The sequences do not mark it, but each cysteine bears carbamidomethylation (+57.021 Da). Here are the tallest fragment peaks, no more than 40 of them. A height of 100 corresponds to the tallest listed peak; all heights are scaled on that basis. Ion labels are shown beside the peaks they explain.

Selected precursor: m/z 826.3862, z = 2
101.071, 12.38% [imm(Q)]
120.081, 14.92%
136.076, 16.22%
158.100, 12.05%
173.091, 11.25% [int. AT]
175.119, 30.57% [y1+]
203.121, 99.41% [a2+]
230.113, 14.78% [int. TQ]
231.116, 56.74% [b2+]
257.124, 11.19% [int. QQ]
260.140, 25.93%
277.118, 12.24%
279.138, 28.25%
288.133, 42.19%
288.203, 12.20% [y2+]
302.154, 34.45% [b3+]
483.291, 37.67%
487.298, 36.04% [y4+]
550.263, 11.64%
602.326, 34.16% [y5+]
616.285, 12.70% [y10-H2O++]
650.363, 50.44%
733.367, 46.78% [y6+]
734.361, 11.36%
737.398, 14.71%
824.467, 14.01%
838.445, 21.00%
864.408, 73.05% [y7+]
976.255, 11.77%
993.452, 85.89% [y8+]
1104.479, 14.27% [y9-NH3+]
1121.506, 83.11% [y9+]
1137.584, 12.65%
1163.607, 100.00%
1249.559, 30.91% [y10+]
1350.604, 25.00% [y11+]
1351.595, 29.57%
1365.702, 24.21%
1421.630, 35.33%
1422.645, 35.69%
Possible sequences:
1. MVATQQEMMDAQLR - 99%
Modified residues: none
Chemical formula: C66H114N20O23S3
Theoretical neutral mass: 1650.7528 Da
Error: +3.1 ppm
Taxon: Homo sapiens
Probable second peptide in the scan: TWTTPEVTSPPPSPR [z=2] - b2+ 288.133, y6+ 650.363, y7+ 737.398, y8+ 838.445, y11+ 1163.607, y13+ 1365.702

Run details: Sample species: Homo sapiens. The sample: method: Q Exactive, LC-MS/MS. Fragmented by HCD.